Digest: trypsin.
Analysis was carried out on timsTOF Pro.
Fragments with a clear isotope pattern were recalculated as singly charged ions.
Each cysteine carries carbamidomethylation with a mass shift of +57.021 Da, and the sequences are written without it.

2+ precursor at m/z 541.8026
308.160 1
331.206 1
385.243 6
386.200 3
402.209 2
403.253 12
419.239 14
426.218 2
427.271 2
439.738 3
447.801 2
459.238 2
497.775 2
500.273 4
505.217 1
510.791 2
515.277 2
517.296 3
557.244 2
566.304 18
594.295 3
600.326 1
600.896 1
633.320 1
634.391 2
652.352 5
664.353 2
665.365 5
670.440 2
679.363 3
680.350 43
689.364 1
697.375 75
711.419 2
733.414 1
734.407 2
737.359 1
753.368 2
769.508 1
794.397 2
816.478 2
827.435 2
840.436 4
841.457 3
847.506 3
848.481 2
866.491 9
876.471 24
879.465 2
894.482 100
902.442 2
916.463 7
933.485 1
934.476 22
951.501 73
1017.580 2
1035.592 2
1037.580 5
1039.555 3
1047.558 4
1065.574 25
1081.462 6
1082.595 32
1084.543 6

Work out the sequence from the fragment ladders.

Precursor m/z 541.8026 at 2+ works out to 1081.591 Da neutral mass.

y series, C-terminal residue first, counted from water plus a proton (19.018):
y? 403.253: +384.235 = a stretch that the mass alone does not identify
y? 517.296: +114.043 = N
y? 827.435: +310.139 = a gap that fits F + Y (order open)
From the last y ion up to MH+: 255.16 = a gap that fits R + V (order open)

Series: b; read from: N-terminus; start: a proton (1.007):
b? 419.239: +418.232 = a stretch that the mass alone does not identify
b? 566.304: +147.065 = F
b? 680.350: +114.046 = N
b? 894.482: +214.132 = a gap that fits L/I + T (order open)
b? 951.501: +57.019 = G
Mass difference, last b ion to MH+ minus H2O: 113.09 = L/I

Joining the ladders at b 419.239 and y 827.435: 163.07 = Y

These steps get as far as (255.16 Da)YFN(214.132 Da)GL, leaving the gaps open. Any L could be I.

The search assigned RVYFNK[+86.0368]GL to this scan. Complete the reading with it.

RV weighs 255.170, for the gap of 255.16.
K[+86.0368] weighs 214.132, for the gap of 214.132.
The peptide's calculated mass is 1081.592 Da.

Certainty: 0.90
Peak annotations:
m/z 403.253: y3 +K[+86.0368]GL
m/z 517.296: y4 +N
m/z 827.435: y6 +YF
m/z 419.239: b3 +RVY
m/z 566.304: b4 +F
m/z 680.350: b5 +N
m/z 894.482: b6 +K[+86.0368]
m/z 951.501: b7 +G
m/z 385.243: y3-H2O
m/z 500.273: y4-NH3
m/z 402.209: b3-NH3
m/z 876.471: b6-H2O
m/z 933.485: b7-H2O
m/z 934.476: b7-NH3
m/z 652.352: a5
m/z 866.491: a6
m/z 1082.595: p
m/z 386.200: NK[+86.0368]G internal